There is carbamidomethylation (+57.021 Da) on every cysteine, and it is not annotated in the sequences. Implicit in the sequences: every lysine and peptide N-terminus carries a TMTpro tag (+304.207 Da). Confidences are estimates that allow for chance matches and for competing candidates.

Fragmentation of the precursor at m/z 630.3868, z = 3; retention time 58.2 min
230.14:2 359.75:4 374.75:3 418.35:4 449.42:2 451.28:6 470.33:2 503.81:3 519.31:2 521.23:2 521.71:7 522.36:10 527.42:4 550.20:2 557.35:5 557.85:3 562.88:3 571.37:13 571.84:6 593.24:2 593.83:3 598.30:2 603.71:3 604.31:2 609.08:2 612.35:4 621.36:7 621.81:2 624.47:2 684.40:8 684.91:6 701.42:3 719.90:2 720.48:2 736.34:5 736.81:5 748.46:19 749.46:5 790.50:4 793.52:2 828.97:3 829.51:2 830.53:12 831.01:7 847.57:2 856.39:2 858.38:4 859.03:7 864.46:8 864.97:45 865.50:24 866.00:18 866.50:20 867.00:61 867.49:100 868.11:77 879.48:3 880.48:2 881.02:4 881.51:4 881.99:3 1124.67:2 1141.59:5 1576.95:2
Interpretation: LSGRPVQVPEAK (very likely, 90%)
Mods: only the fixed ones
Calculated monoisotopic mass: 1888.1391 Da
Protein's organism: Streptomyces formicae
Stretches of unproven order: S2-R4, P5-Q7, P9-E10
Labelled peaks: b4++ 359.75, y4++ 374.75, b1+ 418.35, y1+ 451.28, y2+ 522.36, b8++ 571.37, b4-NH3+ 701.42, b11++ 719.90, y11++ 736.34, y4+ 748.46, y4+ M+1 749.46, y5-H2O+ 829.51, y5-NH3+ 830.53, y5+ 847.57, b8-NH3+ 1124.67, b8+ 1141.59

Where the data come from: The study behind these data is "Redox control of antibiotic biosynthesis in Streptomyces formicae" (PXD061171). Sample source (organism): Streptomyces formicae. Sample details: material: whole-cell biomass; medium: SFM agar; time: 5 days growth. Protein cleavage by trypsin. Instrument and fragmentation method: Orbitrap Eclipse, CID. Fragment m/z values are accurate only to about 0.5.